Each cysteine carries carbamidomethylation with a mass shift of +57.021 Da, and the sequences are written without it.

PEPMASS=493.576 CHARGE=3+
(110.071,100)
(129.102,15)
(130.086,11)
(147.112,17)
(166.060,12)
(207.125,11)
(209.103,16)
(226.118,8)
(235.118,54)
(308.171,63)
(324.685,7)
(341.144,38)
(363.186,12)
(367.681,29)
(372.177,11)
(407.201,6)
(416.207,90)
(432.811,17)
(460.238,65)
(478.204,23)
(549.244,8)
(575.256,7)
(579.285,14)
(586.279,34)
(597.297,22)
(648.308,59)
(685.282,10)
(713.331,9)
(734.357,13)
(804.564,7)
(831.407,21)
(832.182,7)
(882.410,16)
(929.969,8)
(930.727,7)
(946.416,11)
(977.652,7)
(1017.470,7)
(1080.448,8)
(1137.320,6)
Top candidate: VAHPQDPHHPSEK
Posterior probability: 0.99
Other contenders: -
PTMs: none
Theoretical neutral mass: 1477.7062 Da
Share of listed intensity explained: 83%
Bonds covered: 7 of 12
Protein match: Actin-binding LIM protein 1 (ABLIM1, O14639)
Organism: Homo sapiens
Measured neutral mass: 1477.706 Da
Identified fragments:
(110.071,100) [imm(H)]
(129.102,15) [y1-H2O]
(130.086,11) [y1-NH3]
(147.112,17) [y1]
(166.060,12) [unassigned]
(207.125,11) [HP-CO internal]
(209.103,16) [AH internal]
(226.118,8) [PQ internal]
(235.118,54) [HP internal]
(308.171,63) [b3]
(324.685,7) [unassigned]
(341.144,38) [PQD internal]
(363.186,12) [y3]
(367.681,29) [y6++]
(372.177,11) [PHH internal]
(407.201,6) [y7-H2O++]
(416.207,90) [y7++]
(432.811,17) [unassigned]
(460.238,65) [y4]
(478.204,23) [HPQD internal]
(549.244,8) [unassigned]
(575.256,7) [PQDPH internal]
(579.285,14) [y5-H2O]
(586.279,34) [y10++]
(597.297,22) [y5]
(648.308,59) [b6]
(685.282,10) [unassigned]
(713.331,9) [unassigned]
(734.357,13) [y6]
(804.564,7) [unassigned]
(831.407,21) [y7]
(832.182,7) [unassigned]
(882.410,16) [unassigned]
(929.969,8) [unassigned]
(930.727,7) [unassigned]
(946.416,11) [unassigned]
(977.652,7) [unassigned]
(1017.470,7) [unassigned]
(1080.448,8) [unassigned]
(1137.320,6) [unassigned]

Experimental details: The origin of the sample is Homo sapiens. Fragmentation mode: HCD.